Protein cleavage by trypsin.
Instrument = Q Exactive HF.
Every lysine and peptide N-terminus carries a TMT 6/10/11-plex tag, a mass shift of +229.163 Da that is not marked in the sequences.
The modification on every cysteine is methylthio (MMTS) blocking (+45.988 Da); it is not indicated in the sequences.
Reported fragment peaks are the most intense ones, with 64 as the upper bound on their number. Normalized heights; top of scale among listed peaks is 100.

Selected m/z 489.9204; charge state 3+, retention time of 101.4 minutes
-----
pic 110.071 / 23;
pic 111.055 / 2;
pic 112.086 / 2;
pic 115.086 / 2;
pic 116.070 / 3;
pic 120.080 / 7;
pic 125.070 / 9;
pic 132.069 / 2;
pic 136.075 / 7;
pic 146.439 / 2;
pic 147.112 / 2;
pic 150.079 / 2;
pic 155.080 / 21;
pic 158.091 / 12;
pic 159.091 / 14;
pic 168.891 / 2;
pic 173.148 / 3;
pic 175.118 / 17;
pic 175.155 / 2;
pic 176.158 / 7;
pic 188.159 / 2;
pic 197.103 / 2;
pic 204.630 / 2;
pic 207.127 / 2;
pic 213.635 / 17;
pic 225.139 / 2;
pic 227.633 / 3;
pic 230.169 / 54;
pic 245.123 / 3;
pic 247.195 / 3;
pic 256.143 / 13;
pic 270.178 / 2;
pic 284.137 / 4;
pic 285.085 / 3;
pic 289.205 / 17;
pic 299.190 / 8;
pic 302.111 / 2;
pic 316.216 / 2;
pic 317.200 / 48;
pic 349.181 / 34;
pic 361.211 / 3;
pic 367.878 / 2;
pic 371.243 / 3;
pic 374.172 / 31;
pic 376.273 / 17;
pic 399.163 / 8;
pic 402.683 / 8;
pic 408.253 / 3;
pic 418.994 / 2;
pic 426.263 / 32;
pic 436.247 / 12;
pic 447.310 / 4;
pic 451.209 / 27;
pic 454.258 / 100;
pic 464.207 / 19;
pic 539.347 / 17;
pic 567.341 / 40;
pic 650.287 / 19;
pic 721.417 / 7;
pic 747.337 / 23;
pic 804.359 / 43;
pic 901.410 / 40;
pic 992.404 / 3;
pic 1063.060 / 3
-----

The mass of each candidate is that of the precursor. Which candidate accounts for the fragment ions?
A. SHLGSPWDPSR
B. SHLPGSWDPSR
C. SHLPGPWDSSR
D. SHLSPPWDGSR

SHLPGPWDSSR (C). Matched b and y fragment ions: 7 for A, 13 for B, 16 for C and 7 for D.

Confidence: 99%
Fragment ions:
454.258 b2
230.169 cleaved tag
317.200 b1
804.359 y7
901.410 y8
567.341 b3
349.181 y3
426.263 a2
374.172 y6^2
451.209 y8^2
747.337 y6
110.071 immonium H
155.080 internal PG
464.207 y4
650.287 y5
289.205 a1
175.118 y1
539.347 a3
159.091 immonium W
256.143 internal PW-28
436.247 b2-18
158.091 y1-17
399.163 internal PWD
402.683 y7^2
721.417 b5
284.137 internal PW
245.123 y2-17
227.633 b2^2
361.211 b5^2
112.086 immonium R-17
302.111 internal WD